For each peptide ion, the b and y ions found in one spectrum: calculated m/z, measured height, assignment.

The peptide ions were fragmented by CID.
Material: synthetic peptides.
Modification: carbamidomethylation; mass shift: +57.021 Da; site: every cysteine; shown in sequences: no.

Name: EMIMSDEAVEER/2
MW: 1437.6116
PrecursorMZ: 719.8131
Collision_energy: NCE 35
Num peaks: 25
261.090 17 b2
304.162 20 y2
374.174 20 b3
424.193 2 y7(2+)
433.204 87 y3
467.709 1 y8(2+)
505.215 8 b4
532.273 29 y4
533.229 26 y9(2+)
589.772 35 y10(2+)
592.247 9 b5
603.310 24 y5
655.292 6 y11(2+)
707.274 9 b6
732.352 17 y6
836.316 6 b7
847.379 40 y7
907.354 8 b8
934.411 100 y8
1006.422 21 b9
1065.452 60 y9
1135.465 4 b10
1178.536 25 y10
1264.507 5 b11
1309.576 1 y11

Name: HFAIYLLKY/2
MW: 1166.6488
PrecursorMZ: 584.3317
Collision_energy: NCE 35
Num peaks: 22
182.081 3 y1
235.132 1 b4(2+)
285.135 27 b2
310.176 19 y2
316.663 1 b5(2+)
356.172 4 b3
373.205 1 b6(2+)
423.260 6 y3
429.747 1 b7(2+)
442.268 1 y7(2+)
469.256 8 b4
493.795 7 b8(2+)
515.802 1 y8(2+)
536.344 4 y4
632.319 8 b5
699.408 7 y5
745.403 34 b6
812.492 6 y6
858.487 100 b7
883.529 35 y7
986.582 7 b8
1030.597 14 y8

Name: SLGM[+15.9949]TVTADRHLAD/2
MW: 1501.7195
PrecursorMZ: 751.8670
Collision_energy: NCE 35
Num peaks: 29
258.145 1 b3
318.166 1 y3
399.199 1 y7(2+)
405.180 4 b4
455.225 6 y4
499.257 1 y9(2+)
506.228 6 b5
549.781 9 y10(2+)
593.288 41 b11(2+)
605.296 12 b6
611.326 37 y5
623.298 8 y11(2+)
649.830 77 b12(2+)
651.809 49 y12(2+)
685.348 100 b13(2+)
706.344 10 b7
708.351 8 y13(2+)
726.353 17 y6
777.381 1 b8
797.390 21 y7
892.408 10 b9
898.438 54 y8
997.506 16 y9
1048.509 9 b10
1098.554 19 y10
1185.568 8 b11
1245.589 1 y11
1298.652 1 b12
1302.611 1 y12

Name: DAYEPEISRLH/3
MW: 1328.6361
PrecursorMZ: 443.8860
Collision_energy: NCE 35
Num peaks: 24
156.077 3 y1
187.071 14 b2
213.135 1 y3(2+)
269.161 1 y2
313.193 1 y5(2+)
350.135 4 b3
377.714 1 y6(2+)
425.262 9 y3
426.240 47 y7(2+)
479.177 3 b4
490.762 20 y8(2+)
512.294 2 y4
531.249 1 b9(2+)
572.293 100 y9(2+)
576.230 1 b5
587.791 2 b10(2+)
607.812 1 y10(2+)
625.378 1 y5
705.273 1 b6
754.421 1 y6
818.357 1 b7
851.473 1 y7
905.389 1 b8
1061.490 1 b9

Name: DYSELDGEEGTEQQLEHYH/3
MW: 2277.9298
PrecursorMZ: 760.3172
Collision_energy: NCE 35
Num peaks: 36
279.098 6 b2
293.124 2 y4(2+)
319.140 2 y2
366.130 5 b3
456.199 3 y3
495.172 4 b4
542.246 5 y8(2+)
585.242 4 y4
592.770 6 y9(2+)
608.256 8 b5
621.281 10 y10(2+)
698.326 15 y5
723.283 17 b6
750.323 10 y12(2+)
778.834 16 y13(2+)
780.305 3 b7
826.384 5 y6
836.348 58 y14(2+)
892.890 52 y15(2+)
909.347 6 b8
954.443 4 y7
957.411 24 y16(2+)
980.906 2 b17(2+)
1000.927 100 y17(2+)
1038.390 3 b9
1062.438 8 b18(2+)
1082.459 1 y18(2+)
1083.485 2 y8
1095.411 2 b10
1184.533 1 y9
1196.459 2 b11
1241.555 1 y10
1325.502 1 b12
1499.640 1 y12
1556.661 1 y13
1671.688 1 y14

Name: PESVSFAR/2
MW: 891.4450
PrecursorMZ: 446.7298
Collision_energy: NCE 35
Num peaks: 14
175.119 1 y1
227.103 31 b2
246.156 2 y2
314.135 10 b3
393.224 5 y3
398.203 1 y7(2+)
413.203 4 b4
480.257 25 y4
500.235 1 b5
579.325 11 y5
647.304 1 b6
666.357 100 y6
718.341 1 b7
795.400 15 y7

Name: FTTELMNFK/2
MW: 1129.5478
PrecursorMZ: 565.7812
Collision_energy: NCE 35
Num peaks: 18
249.123 21 b2
270.136 1 y4(2+)
294.181 5 y2
350.171 1 b3
391.199 3 y6(2+)
408.224 17 y3
441.723 13 y7(2+)
479.214 7 b4
492.247 3 y8(2+)
539.265 46 y4
592.298 9 b5
652.349 31 y5
723.338 8 b6
781.391 21 y6
837.381 3 b7
882.439 100 y7
983.487 6 y8
984.450 4 b8

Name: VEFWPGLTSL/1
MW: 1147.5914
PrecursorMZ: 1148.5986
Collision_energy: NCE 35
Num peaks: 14
320.182 1 y3
376.187 1 b3
433.266 1 y4
490.287 1 y5
562.266 2 b4
587.340 100 y6
659.319 1 b5
716.340 3 b6
773.419 18 y7
829.424 24 b7
920.488 7 y8
930.472 17 b8
1017.504 11 b9
1049.530 1 y9

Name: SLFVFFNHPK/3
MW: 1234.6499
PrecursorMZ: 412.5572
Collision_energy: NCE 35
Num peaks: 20
147.113 1 y1
191.116 1 y3(2+)
201.123 8 b2
244.166 1 y2
248.137 1 y4(2+)
321.672 1 y5(2+)
348.192 1 b3
381.224 1 y3
395.206 5 y6(2+)
444.740 6 y7(2+)
447.260 1 b4
495.267 1 y4
518.274 100 y8(2+)
545.279 1 b9(2+)
574.816 1 y9(2+)
594.329 1 b5
642.336 1 y5
741.397 1 b6
789.404 2 y6
855.440 1 b7